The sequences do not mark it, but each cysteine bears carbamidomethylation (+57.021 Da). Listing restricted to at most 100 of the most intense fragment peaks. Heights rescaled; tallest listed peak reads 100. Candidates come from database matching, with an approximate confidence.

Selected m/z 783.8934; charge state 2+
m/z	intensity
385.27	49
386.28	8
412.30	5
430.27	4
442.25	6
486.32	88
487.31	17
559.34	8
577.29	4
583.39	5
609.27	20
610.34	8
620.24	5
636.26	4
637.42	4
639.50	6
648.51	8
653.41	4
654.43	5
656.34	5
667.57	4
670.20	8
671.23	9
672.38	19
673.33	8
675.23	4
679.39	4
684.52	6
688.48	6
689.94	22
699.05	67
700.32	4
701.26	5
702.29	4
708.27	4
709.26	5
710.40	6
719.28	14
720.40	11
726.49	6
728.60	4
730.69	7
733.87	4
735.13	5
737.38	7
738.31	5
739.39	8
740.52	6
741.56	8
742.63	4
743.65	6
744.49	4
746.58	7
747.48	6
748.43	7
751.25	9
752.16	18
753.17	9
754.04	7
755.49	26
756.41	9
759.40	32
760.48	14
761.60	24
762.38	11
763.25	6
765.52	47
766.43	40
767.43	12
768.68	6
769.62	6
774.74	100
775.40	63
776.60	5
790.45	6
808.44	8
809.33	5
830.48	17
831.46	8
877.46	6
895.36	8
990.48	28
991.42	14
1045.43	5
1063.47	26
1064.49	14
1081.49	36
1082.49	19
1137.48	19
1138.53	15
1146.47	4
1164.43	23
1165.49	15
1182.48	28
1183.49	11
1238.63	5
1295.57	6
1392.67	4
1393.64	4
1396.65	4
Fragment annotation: [(385.27, "y3 +PLR"), (486.32, "y4 +T"), (672.38, "y5 +W"), (759.40, "y6 +S"), (830.48, "y7 +A"), (990.48, "y8 +C"), (1137.48, "y9 +F"), (1238.63, "y10 +T"), (1295.57, "y11 +G"), (1396.65, "y12 +T"), (699.05, "y12^2+"), (430.27, "b5"), (577.29, "b6 +F"), (737.38, "b7 +C"), (808.44, "b8 +A"), (895.36, "b9 +S"), (1081.49, "b10 +W"), (1182.48, "b11 +T"), (1392.67, "b13 +PL"), (654.43, "y5-H2O"), (689.94, "y12-H2O^2+"), (412.30, "b5-H2O"), (559.34, "b6-H2O"), (719.28, "b7-H2O"), (790.45, "b8-H2O"), (877.46, "b9-H2O"), (1063.47, "b10-H2O"), (1164.43, "b11-H2O"), (774.74, "parent-H2O^2+"), (386.28, "y3 isotope"), (487.31, "y4 isotope"), (673.33, "y5 isotope"), (760.48, "y6 isotope"), (809.33, "b8 isotope"), (831.46, "y7 isotope"), (991.42, "y8 isotope"), (1064.49, "b10-H2O isotope"), (1082.49, "b10 isotope"), (1138.53, "y9 isotope"), (1165.49, "b11-H2O isotope"), (1183.49, "b11 isotope"), (1393.64, "b13 isotope")]
Best hit: AVTGTFCASWTPLR (firm)
Theoretical neutral mass: 1565.7660 Da
Precursor mass error: +4.0 ppm
Intensity explained: 59%
Bond coverage: 11 of 13

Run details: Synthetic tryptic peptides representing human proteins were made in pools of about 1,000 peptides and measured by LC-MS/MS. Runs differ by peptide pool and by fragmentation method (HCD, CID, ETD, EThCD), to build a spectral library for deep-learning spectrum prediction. The sample: run type: standard; material: synthetic tryptic peptide pool. Instrument = Orbitrap Fusion ETD; fragmentation = CID. Fragments were measured at unit resolution, so match them within 0.5 m/z. Origin: chemical peptide synthesis.